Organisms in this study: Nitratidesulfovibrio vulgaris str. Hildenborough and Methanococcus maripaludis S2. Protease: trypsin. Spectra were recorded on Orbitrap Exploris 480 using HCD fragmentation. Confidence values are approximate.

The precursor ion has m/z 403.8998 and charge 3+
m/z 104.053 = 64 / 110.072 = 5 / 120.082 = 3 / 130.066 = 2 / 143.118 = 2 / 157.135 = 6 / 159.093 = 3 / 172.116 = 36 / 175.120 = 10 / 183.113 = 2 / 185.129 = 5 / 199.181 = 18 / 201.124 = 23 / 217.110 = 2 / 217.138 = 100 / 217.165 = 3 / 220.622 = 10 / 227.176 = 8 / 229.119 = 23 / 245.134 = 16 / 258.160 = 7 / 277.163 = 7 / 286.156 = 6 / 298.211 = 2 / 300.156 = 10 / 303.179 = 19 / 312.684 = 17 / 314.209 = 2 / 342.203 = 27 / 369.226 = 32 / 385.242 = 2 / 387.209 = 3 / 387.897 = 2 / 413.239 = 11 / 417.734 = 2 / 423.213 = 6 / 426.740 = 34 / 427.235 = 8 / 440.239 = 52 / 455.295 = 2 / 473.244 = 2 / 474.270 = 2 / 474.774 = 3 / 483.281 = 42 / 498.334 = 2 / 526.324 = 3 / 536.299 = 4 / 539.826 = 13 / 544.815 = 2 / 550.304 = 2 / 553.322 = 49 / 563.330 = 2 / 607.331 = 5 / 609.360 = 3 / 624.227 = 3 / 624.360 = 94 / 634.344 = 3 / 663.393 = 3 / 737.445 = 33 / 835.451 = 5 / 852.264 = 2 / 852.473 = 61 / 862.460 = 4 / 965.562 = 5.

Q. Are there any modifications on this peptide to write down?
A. Modifications to report: none.

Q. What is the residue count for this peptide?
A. 10 residues.

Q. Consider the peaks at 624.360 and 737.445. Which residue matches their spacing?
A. The interval measures 113.085 and matches leucine or isoleucine (L/I), residue mass 113.084.

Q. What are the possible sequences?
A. MLLDIALHQR
Assignment confidence: confident, 99%

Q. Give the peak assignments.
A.
104.053  imm M
110.072  imm H
157.135  int(IA-CO)
175.120  y1
185.129  int(IA)
199.181  int(LL-CO)
201.124  int(LD-CO)
217.138  a2
220.622  y3²⁺
227.176  int(LL)
229.119  int(LD)
245.134  b2
277.163  y4²⁺
286.156  y2-NH3
298.211  int(IAL)
300.156  int(DIA)
303.179  y2
312.684  y5²⁺
342.203  int(LLD)
369.226  y6²⁺
413.239  int(LDIA)
417.734  y7-H2O²⁺
423.213  y3-NH3
426.740  y7²⁺
440.239  y3
473.244  b4
474.774  y8-NH3²⁺
483.281  y8²⁺
536.299  y4-NH3
539.826  y9²⁺
553.322  y4
607.331  y5-NH3
624.360  y5
737.445  y6
835.451  y7-NH3
852.473  y7
965.562  y8

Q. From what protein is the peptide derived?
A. Transcriptional regulator, rrf2 protein, putative (DVU_0269, Q72FE5, Nitratidesulfovibrio vulgaris), residues 13 to 22.

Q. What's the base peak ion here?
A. m/z 217.138 represents a2, namely the first 2 residues (ML), charge 1+, minus CO.

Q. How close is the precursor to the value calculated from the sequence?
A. Since the calculated m/z is 403.8973, the error works out to +6.3 ppm.